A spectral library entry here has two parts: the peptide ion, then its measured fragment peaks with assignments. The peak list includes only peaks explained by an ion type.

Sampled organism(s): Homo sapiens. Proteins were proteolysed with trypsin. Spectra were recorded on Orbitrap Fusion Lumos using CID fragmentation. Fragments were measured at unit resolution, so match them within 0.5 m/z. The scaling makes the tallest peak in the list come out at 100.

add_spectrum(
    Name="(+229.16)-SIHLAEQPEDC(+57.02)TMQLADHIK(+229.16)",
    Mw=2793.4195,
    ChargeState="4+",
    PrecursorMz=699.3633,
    peak_mz=[284.3,340.8,376.3,430.4,440.9,489.4,504.9,567.3,596.4,626.4,643.3,675.5,680.4,751.5,780.8,845.5,880.4,894.1,958.2,1008.5,1022.7],
    y=[6.13,7.74,17.32,4.55,18.05,3.95,44.31,13.93,30.52,2.91,3.49,4.67,6.30,3.63,8.44,5.58,6.51,100.00,4.70,8.09,7.95],
    label=["b3 2+","b4 2+","y1 or b5 2+","b2","b6 2+","y2","b7 2+","b3","y13 3+","y3","y9 2+","b10 2+","b4","b5","y11 2+","y12 2+","b6","y13 2+","y14 2+","b7","y15 2+"]
)
Match probability: 99%

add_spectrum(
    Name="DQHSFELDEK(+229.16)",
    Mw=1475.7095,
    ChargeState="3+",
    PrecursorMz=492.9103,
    peak_mz=[244.1,253.1,310.6,358.3,367.2,372.6,376.3,420.2,429.2,454.5,477.8,486.8,505.3,542.3,551.2,602.3,615.1,620.3,621.3,744.2,857.4,972.3],
    y=[13.23,7.27,29.74,21.79,27.88,6.94,100.00,10.24,75.49,6.50,36.74,66.89,62.60,14.67,96.97,12.94,7.18,51.42,5.37,41.60,31.20,9.77],
    label=["b2","y2 2+","y3 2+","y1-H2O","y4 2+","b6 2+","y1","b7-H2O 2+","b7 2+","y9 3+","b8-H2O 2+","b8 2+","y2","b9-H2O 2+","b9 2+","y3-H2O","b5","y3","y3 isotope","b6","b7","b8"]
)
Match probability: 99%

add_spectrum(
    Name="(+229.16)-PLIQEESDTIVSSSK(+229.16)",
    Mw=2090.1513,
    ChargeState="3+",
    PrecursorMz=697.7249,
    peak_mz=[376.3,377.3,463.3,464.3,532.3,550.4,553.4,612.9,621.9,637.4,638.4,664.5,669.5,678.5,681.3,728.0,736.4,737.4,762.5,771.6,806.1,815.0,849.6,858.6,939.5,1224.6,1242.6,1355.7],
    y=[44.85,3.70,41.77,4.33,3.28,29.81,3.69,15.28,26.46,36.35,4.21,3.72,100.00,51.42,5.20,86.38,39.55,5.06,11.12,54.25,46.12,3.80,72.75,15.55,3.84,6.11,4.62,4.17],
    label=["y1","y1 isotope","y2","y2 isotope","y3-H2O","y3","b3","b9-H2O 2+","b9 2+","y4","y4 isotope","b4-NH3","b10-H2O 2+","b10 2+","b4","b11 2+","y5","y5 isotope","b12-H2O 2+","b12 2+","b13-H2O 2+","b13 2+","y6","b14 2+","b6","b9-H2O","b9","b10"]
)
Match probability: 99%